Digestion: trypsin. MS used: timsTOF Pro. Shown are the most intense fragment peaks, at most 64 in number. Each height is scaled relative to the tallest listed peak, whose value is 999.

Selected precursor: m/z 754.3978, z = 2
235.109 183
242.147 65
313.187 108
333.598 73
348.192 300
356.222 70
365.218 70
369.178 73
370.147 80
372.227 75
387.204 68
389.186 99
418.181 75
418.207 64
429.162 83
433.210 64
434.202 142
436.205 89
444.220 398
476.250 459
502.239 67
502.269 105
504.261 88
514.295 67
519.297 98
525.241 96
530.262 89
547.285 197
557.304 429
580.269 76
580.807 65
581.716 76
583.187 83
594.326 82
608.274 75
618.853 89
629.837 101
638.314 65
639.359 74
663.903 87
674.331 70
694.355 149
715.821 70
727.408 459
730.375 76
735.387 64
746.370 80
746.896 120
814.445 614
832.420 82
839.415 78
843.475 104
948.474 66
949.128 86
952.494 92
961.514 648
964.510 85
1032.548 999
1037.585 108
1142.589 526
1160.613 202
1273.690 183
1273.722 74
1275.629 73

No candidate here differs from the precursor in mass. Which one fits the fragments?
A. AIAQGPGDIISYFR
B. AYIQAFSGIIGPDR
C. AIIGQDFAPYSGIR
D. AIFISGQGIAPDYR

B: AYIQAFSGIIGPDR. b and y ions matched to peaks: 0 for A, 15 for B, 0 for C and 0 for D.

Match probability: 99%
Assigned peaks: 235.11 = b2, 313.19 = int. IQA, 348.19 = b3, 387.20 = y3, 434.20 = int. QAFS, 444.22 = y4, 476.25 = b4, 519.30 = a5, 530.26 = b5-NH3, 547.29 = b5, 557.30 = y5, 580.81 = y11++, 694.36 = b6, 727.41 = y7, 814.45 = y8, 961.51 = y9, 1032.55 = y10, 1142.59 = y11-H2O, 1160.61 = y11, 1273.69 = y12